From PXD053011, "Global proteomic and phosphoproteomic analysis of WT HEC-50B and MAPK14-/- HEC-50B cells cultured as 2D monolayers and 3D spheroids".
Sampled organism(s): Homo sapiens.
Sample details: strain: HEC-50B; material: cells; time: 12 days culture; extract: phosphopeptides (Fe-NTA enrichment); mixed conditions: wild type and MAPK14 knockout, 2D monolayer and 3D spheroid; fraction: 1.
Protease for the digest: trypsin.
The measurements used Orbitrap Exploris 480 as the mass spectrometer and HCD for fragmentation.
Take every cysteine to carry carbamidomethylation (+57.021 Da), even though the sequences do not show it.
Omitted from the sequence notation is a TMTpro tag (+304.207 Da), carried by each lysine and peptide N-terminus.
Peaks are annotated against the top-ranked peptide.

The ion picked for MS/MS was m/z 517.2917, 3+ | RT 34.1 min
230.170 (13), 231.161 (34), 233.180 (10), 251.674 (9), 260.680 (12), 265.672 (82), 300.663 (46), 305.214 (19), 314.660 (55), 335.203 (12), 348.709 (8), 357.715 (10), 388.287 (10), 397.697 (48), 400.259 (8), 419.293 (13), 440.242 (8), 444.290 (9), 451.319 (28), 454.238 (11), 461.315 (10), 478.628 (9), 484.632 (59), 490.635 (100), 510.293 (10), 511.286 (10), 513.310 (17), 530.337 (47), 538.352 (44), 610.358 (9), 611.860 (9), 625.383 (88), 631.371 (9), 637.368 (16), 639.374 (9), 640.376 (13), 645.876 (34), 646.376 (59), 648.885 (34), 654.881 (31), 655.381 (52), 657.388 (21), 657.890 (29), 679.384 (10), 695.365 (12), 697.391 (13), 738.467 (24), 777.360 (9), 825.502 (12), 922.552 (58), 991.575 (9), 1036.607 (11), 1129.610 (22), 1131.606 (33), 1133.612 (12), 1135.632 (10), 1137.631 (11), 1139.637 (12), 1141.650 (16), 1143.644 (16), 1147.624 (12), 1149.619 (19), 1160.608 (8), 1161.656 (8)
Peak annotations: y1 451.319; y2 538.352; y3 625.383; y4 738.467; y5 825.502; y6 922.552; b1 461.315; b1++ 231.161; b2++ 314.660; y7-H3PO4 991.575; b2-H3PO4 530.337; b2-H3PO4++ 265.672; b4-H3PO4++ 357.715; b4-H2O++ 397.697; b5-H2O++ 454.238; p-H3PO4+++ 484.632; p-H2O+++ 511.286; intact tag 305.214
Sequence: RS(ph)PSLSSK
Estimated confidence: secure, 99%
Close rivals: none
PTMs: phosphorylation on S2
Calculated mass: 1548.8522 Da
Mass error: +0.7 ppm
Intensity explained: 43%
Backbone bonds with an ion: 7 of 7
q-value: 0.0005
Protein match: Serine/arginine repetitive matrix protein 1 (SRRM1, Q8IYB3)
Position in protein: 652-659
Observed mass: 1548.853 Da